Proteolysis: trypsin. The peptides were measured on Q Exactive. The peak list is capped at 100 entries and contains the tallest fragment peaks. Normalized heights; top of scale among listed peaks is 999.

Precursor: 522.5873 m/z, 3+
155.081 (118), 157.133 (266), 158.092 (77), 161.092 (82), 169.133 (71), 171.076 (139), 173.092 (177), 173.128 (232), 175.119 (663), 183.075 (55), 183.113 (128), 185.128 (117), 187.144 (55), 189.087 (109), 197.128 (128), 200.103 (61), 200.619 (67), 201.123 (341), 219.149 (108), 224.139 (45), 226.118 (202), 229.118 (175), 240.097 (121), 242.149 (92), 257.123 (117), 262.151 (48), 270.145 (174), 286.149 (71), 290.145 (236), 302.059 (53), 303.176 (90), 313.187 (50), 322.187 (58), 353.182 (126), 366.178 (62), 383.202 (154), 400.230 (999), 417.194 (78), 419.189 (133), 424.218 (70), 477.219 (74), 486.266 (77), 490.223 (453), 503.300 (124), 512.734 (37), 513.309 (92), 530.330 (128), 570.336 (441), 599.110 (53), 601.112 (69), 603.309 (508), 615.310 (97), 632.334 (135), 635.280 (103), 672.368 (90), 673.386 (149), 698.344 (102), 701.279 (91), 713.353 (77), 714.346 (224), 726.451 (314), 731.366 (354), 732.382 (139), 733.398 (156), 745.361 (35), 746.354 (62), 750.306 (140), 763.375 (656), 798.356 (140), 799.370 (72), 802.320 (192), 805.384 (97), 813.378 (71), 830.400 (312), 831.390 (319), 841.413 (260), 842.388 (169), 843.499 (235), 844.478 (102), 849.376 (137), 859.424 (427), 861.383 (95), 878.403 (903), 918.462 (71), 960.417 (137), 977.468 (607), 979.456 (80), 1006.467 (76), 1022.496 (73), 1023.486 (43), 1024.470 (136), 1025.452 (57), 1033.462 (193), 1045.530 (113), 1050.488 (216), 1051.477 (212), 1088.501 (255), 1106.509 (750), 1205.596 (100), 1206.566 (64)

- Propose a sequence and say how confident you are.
  ATSTVEVDMERAEK
Probability correct: 0.99
Next best: -

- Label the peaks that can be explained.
  155.081 is b2-H2O+, 173.092 is b2+, 417.194 is int MER, 486.266 is y4-NH3+, 503.300 is y4+, 615.310 is y5-NH3+, 632.334 is y5+, 745.361 is y6-H2O+, 746.354 is y6-NH3+, 763.375 is y6+, 861.383 is y7-NH3+, 878.403 is y7+, 977.468 is y8+, 1088.501 is y9-H2O+, 1106.509 is y9+, 1205.596 is y10+
Likely co-fragmented peptide: LTRDETNYGIPQR (3+), giving 175.119 is y1+, 303.176 is y2+, 400.230 is y3+, 570.336 is y5+, 733.398 is y6+, 830.400 is b7+, 1050.488 is b9+